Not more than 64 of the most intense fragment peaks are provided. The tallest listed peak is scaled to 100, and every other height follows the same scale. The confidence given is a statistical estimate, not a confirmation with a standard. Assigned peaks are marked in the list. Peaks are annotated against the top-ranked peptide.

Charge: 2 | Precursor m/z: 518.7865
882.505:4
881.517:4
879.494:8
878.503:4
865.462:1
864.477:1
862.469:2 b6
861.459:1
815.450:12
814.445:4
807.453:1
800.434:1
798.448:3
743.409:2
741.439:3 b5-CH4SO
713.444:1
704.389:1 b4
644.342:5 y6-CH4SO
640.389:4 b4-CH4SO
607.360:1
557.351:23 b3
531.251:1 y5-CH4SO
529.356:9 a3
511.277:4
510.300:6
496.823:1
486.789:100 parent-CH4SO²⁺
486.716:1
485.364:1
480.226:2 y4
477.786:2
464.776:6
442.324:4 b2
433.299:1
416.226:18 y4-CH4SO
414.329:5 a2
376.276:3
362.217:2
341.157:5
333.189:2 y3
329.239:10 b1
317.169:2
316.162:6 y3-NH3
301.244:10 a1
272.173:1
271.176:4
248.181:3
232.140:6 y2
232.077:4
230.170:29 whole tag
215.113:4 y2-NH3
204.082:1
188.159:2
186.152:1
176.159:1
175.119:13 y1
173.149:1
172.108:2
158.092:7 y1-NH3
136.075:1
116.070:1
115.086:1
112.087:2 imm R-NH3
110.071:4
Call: [TMT6plex]-VIDM[Oxidation]TGR
Assignment confidence: 0.99
Chemical formula: C40[13C]4H78N11[15N]O14S; Matched intensity: 70%; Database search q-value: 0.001; Order not fixed by the main ion series: none

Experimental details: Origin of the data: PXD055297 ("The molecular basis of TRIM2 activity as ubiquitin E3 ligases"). The study covers Homo sapiens and Mus musculus. Conditions of this sample: method: TMT isobaric labelling, high pH reversed-phase fractionation, nanoLC-MS/MS DDA; fraction: fraction 11. Proteolysis was carried out with trypsin. Fragmentation | HCD.